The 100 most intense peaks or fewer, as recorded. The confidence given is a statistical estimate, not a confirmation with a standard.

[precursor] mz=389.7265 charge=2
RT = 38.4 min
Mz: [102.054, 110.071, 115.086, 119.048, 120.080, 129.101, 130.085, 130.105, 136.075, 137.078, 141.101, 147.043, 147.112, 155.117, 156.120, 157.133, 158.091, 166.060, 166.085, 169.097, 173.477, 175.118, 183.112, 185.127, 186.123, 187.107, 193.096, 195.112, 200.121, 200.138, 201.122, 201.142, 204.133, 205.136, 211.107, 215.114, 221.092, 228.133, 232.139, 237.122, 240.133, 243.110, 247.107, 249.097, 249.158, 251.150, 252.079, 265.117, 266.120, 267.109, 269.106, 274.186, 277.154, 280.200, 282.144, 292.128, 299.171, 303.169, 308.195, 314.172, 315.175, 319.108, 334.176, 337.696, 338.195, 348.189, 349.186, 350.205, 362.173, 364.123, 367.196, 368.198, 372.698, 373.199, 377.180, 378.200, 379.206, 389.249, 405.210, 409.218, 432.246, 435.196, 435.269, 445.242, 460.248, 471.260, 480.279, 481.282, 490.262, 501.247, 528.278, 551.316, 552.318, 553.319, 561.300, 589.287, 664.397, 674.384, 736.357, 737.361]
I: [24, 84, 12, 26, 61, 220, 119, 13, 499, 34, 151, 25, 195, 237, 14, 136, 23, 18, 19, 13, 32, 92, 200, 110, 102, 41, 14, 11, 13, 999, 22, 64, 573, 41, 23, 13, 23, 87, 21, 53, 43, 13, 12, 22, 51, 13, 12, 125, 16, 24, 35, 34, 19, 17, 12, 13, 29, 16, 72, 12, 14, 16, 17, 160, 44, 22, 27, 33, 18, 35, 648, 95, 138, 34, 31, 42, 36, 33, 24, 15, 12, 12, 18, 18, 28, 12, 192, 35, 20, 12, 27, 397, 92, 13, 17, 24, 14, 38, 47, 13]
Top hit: NLALYGK
Confidence in the match: tentative
Competing matches: NIALYGK, tentative
Neutral mass: 777.438 Da
Peak annotations for the first candidate: 129.10: y1-18 | 130.09: y1-17 | 130.11: y1-18 M+1 | 136.08: Imm-Y | 137.08: Imm-Y M+1 | 147.11: y1 | 157.13: internal LA-28 | 185.13: internal LA | 186.12: y2-18 | 187.11: y2-17 | 193.10: internal YG-28 | 200.14: a2 | 201.14: a2 M+1 | 204.13: y2 | 205.14: y2 M+1 | 211.11: b2-17 | 221.09: internal YG | 228.13: b2 | 249.16: internal LY-28 | 277.15: internal LY | 282.14: b3-17 | 299.17: b3 | 334.18: internal LYG | 348.19: internal ALY | 349.19: y3-18 | 367.20: y3 | 368.20: y3 M+1 | 405.21: internal ALYG | 480.28: y4 | 481.28: y4 M+1 | 551.32: y5 | 552.32: y5 M+1 | 553.32: y5 M+2 | 664.40: y6

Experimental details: The sample was taken from Labeo rohita. Sample details: material: intestine tissue; treatment: vehicle (PBS injection); time: 48 hours post infection. enzyme=trypsin. Fragmentation by HCD; spectra measured on Orbitrap Fusion.